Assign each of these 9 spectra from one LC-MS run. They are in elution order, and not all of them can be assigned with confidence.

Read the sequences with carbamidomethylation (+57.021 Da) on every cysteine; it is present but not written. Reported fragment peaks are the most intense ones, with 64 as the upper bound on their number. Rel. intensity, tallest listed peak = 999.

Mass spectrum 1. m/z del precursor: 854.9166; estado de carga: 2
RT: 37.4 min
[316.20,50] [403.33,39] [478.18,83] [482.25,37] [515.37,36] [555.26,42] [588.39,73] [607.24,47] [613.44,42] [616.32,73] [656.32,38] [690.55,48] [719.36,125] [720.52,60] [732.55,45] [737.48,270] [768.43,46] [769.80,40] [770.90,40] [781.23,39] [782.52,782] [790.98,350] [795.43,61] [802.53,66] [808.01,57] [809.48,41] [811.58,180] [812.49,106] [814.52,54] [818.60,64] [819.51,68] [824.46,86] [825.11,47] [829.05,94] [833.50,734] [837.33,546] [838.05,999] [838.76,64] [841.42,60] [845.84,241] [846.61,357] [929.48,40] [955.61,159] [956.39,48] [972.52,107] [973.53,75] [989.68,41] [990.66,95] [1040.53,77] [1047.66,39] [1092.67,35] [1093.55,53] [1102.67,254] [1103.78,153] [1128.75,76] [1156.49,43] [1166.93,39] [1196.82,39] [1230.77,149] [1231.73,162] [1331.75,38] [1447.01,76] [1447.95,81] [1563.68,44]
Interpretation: MQRVTNCVLQTDDK with an M+1 precursor (highly likely)
Observed mass: 1707.819 Da (M+1 peak)
Interpreted peaks: 478.18 y4, 515.37 b4, 616.32 b5, 719.36 y6, 720.52 y6 13C, 818.60 y7, 845.84 prec-H2O^2+, 972.52 b8-NH3, 973.53 b8-NH3 13C, 989.68 b8, 1092.67 y9, 1102.67 b9, 1103.78 b9 13C, 1230.77 b10, 1331.75 b11

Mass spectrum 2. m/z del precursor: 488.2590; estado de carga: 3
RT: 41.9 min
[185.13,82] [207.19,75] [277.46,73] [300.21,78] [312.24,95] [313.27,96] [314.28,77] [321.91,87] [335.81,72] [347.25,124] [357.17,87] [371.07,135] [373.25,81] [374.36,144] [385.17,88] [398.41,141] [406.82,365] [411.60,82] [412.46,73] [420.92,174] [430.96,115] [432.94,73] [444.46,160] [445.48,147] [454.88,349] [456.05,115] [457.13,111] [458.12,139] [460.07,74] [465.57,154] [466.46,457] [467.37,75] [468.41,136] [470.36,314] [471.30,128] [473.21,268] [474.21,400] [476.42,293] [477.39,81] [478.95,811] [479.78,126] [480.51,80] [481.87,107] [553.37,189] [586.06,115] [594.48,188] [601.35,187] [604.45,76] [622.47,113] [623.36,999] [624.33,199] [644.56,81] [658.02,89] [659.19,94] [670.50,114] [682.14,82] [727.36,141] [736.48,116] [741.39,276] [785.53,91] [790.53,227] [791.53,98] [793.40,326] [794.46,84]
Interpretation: K(+43.01)REAAAGIFEAEK (more likely than not); alternatively (+43.01)-KREAAAGIFEAEK (less likely)
Observed mass: 1461.755 Da
Interpreted peaks for the leading candidate: 335.81 b6^2+, 347.25 y3, 420.92 b8^2+, 432.94 y8^2+, 468.41 y9^2+, 476.42 y4, 477.39 y4 13C, 594.48 b11^2+, 623.36 y5, 624.33 y5 13C, 659.19 b12^2+, 670.50 b6, 727.36 b7, 736.48 y6, 793.40 y7, 794.46 y7 13C

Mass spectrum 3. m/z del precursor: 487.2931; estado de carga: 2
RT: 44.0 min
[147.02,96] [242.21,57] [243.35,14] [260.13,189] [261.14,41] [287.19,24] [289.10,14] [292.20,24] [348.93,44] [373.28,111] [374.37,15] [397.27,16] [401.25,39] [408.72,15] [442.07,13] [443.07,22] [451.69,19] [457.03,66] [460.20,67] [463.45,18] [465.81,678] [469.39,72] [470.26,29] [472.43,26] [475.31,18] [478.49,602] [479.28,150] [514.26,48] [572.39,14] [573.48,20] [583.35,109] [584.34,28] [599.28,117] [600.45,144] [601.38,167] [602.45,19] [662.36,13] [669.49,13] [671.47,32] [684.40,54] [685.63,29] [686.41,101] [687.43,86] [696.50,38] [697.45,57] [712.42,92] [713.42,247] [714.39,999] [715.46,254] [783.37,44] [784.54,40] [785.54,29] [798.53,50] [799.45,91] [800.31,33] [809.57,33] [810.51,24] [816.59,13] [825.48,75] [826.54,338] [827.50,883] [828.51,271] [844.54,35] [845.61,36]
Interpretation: (+43.01)-SRNLSIIK (highly likely)
Precursor error: +0.0 ppm; Species: Bacillus subtilis; Observed mass: 972.572 Da
Interpreted peaks: 147.02 y1, 242.21 y2-H2O, 260.13 y2, 373.28 y3, 374.37 y3 13C, 401.25 b3, 478.49 prec-H2O^2+, 514.26 b4, 573.48 y5, 583.35 b5-H2O, 601.38 b5, 602.45 b5 13C, 686.41 a6, 687.43 y6, 696.50 b6-H2O, 697.45 b6-NH3, 714.39 b6, 715.46 b6 13C, 799.45 a7, 809.57 b7-H2O, 825.48 y7-H2O, 826.54 y7-NH3, 827.50 b7, 828.51 b7 13C

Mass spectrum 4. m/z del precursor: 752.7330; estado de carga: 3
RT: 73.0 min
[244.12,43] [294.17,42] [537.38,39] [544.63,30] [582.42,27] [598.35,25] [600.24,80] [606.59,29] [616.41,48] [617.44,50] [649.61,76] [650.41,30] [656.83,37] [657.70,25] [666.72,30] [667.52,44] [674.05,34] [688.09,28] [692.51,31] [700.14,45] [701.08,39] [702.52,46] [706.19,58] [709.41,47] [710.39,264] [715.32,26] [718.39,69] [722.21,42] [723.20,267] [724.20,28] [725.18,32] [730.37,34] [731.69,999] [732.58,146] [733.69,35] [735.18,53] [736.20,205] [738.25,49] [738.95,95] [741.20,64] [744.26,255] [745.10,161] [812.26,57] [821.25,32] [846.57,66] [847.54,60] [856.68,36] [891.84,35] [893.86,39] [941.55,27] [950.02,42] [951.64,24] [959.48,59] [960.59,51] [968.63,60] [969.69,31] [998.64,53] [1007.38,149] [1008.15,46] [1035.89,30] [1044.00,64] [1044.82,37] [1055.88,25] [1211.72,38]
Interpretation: (+43.01)-VAEGDKITRGQVLTEGSIDPK (about even); alternatively VAEGDK(+43.01)ITRGQVLTEGSIDPK (less likely)
Observed mass: 2255.177 Da
Interpreted peaks for the leading candidate: 244.12 y2, 598.35 y6-H2O, 616.41 y6, 959.48 y9, 1007.38 b19^2+

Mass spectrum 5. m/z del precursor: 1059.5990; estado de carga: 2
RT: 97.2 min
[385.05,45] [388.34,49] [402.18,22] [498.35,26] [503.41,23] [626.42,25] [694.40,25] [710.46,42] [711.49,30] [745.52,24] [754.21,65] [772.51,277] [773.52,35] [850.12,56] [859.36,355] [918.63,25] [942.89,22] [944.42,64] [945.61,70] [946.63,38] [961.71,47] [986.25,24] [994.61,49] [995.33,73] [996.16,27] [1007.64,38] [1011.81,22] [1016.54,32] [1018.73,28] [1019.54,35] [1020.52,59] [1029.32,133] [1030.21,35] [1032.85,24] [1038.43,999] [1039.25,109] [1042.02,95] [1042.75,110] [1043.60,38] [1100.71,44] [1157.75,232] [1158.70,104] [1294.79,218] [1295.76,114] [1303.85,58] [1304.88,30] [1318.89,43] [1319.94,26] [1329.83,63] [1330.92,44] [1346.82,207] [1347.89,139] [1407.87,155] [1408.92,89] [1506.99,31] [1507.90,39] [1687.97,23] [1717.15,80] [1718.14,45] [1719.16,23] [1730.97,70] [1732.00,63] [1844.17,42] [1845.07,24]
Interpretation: (+43.01)-STGLPLVLHGGTGIPTADIKK (more likely than not)
Observed mass: 2117.183 Da
Interpreted peaks: 388.34 y3, 402.18 b4, 503.41 y4, 694.40 b7-NH3, 711.49 b7, 754.21 y15^2+, 772.51 y7, 773.52 y7 13C, 859.36 y17^2+, 961.71 b9, 994.61 y20^2+, 1018.73 b10, 1100.71 y11, 1157.75 y12, 1294.79 y13, 1295.76 y13 13C, 1318.89 a14, 1329.83 b14-NH3, 1330.92 b14-NH3 13C, 1346.82 b14, 1347.89 b14 13C, 1407.87 y14, 1408.92 y14 13C, 1506.99 y15, 1717.15 y17, 1718.14 y17 13C, 1730.97 b18, 1732.00 b18 13C, 1844.17 b19, 1845.07 b19 13C

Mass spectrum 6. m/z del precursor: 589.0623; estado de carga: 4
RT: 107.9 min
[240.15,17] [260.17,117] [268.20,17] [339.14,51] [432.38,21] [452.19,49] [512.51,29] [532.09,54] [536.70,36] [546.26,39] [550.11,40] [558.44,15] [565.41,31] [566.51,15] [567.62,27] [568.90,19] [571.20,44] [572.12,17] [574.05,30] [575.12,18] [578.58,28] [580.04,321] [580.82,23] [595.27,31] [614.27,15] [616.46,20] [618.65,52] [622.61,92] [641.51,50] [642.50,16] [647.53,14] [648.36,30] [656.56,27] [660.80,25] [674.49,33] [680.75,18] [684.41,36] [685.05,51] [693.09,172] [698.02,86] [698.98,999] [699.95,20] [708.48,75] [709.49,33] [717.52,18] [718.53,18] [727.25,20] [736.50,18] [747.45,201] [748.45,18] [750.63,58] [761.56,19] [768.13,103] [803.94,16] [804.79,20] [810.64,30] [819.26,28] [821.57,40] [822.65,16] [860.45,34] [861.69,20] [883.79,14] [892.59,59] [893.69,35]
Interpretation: (+43.01)-ADDRFVLVLVRGDHEVNDIK (more likely than not)
Observed mass: 2352.220 Da
Interpreted peaks: 260.17 y2, 622.61 b16^3+, 641.51 y11^2+, 648.36 b5, 693.09 b12^2+, 698.02 y12^2+, 698.98 b18^3+, 747.45 b6 or y13^2+, 750.63 b13^2+, 860.45 b7

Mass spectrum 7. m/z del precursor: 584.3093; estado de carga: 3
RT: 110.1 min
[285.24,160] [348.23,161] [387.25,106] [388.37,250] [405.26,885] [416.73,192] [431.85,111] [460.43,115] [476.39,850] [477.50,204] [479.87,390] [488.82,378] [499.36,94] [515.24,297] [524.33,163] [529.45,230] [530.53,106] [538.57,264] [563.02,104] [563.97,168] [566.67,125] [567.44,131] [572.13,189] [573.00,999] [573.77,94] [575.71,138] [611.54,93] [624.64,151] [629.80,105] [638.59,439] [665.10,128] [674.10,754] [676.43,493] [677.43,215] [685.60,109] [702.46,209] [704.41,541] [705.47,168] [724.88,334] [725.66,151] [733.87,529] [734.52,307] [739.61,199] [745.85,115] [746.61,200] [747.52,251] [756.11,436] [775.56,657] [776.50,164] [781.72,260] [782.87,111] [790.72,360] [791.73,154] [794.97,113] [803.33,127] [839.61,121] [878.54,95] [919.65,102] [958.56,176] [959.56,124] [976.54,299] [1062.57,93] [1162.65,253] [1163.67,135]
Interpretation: (+43.01)-KIPFFVGGSADLAGSNK (about even); alternatively K(+43.01)IPFFVGGSADLAGSNK (less likely)
Species: Bacillus subtilis; Observed mass: 1749.906 Da
Interpreted peaks for the leading candidate: 285.24 b2, 348.23 y3, 387.25 y4-H2O, 388.37 y8^2+ or b6^2+, 405.26 y4, 431.85 y9^2+, 460.43 y10^2+, 476.39 y5, 477.50 y5 13C, 479.87 b9-H2O^2+ or y11-H2O^2+, 488.82 y11^2+ or b9^2+, 524.33 b10^2+, 529.45 b4 or y12-H2O^2+, 538.57 y12^2+, 573.00 b11-H2O^2+, 638.59 b12^2+, 665.10 b13-H2O^2+, 674.10 b13^2+, 676.43 b5, 677.43 b5 13C, 685.60 y14^2+, 702.46 b14^2+, 704.41 y7, 705.47 y7 13C, 733.87 y15^2+, 745.85 b15^2+, 747.52 a6, 775.56 b6, 776.50 b6 13C, 790.72 y16^2+, 919.65 y10, 958.56 b9-H2O or y11-H2O, 976.54 y11 or b9, 1162.65 b11, 1163.67 b11 13C

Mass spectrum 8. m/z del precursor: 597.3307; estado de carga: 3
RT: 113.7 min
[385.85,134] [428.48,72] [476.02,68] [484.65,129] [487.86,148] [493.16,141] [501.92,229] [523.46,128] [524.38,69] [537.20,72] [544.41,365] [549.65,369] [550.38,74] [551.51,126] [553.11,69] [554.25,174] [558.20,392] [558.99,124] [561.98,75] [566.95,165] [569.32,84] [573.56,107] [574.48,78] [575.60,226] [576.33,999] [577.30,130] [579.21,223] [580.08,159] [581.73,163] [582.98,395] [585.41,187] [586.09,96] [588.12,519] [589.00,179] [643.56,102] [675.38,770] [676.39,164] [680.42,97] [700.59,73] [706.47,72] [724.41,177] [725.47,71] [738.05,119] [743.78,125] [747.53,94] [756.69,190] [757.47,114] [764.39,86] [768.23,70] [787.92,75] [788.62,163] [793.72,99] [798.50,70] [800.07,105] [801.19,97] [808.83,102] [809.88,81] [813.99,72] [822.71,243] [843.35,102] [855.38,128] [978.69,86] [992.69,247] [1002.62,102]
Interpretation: (+43.01)-NGKDRAIGFLVGQIMK (about even); alternatively NGK(+43.01)DRAIGFLVGQIMK (about even)
Species: Bacillus subtilis; Observed mass: 1788.970 Da
Interpreted peaks for the leading candidate: 428.48 b8^2+, 501.92 b9^2+, 549.65 b10-H2O^2+, 558.20 b10^2+ or y5-H2O, 576.33 y5, 577.30 y5 13C, 675.38 y6, 676.39 y6 13C, 700.59 b13^2+, 724.41 y13^2+, 788.62 y7 or y14^2+, 798.50 b7, 822.71 b15^2+, 855.38 b8, 992.69 y9, 1002.62 b9

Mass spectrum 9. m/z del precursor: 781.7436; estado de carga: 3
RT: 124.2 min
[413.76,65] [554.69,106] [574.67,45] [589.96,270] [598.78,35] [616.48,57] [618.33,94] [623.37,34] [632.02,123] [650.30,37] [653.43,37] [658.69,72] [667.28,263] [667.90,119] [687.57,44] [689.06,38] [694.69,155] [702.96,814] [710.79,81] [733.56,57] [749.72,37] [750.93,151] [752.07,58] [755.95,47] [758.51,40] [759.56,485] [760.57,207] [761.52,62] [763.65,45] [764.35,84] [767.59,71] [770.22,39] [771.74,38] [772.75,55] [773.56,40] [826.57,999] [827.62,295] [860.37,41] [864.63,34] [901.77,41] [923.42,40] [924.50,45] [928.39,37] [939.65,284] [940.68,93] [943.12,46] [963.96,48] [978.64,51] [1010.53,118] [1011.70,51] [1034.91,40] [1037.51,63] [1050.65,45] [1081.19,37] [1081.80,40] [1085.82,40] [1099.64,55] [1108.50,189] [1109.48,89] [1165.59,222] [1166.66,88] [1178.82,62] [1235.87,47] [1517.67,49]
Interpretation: unidentified
Observed mass: 2342.209 Da

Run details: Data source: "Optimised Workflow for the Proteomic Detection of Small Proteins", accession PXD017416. The biological material was derived from Bacillus subtilis subsp. subtilis str. 168. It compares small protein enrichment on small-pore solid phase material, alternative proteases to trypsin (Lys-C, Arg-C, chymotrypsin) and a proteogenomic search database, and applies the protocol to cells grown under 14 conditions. Experimental condition: strain: 168 trp+; material: cells; extract: Lys-C digest; method: LTQ Orbitrap Elite, CID. Cleaved with trypsin. Spectra were acquired by CID fragmentation. Expect fragment mass errors of up to 0.5 m/z.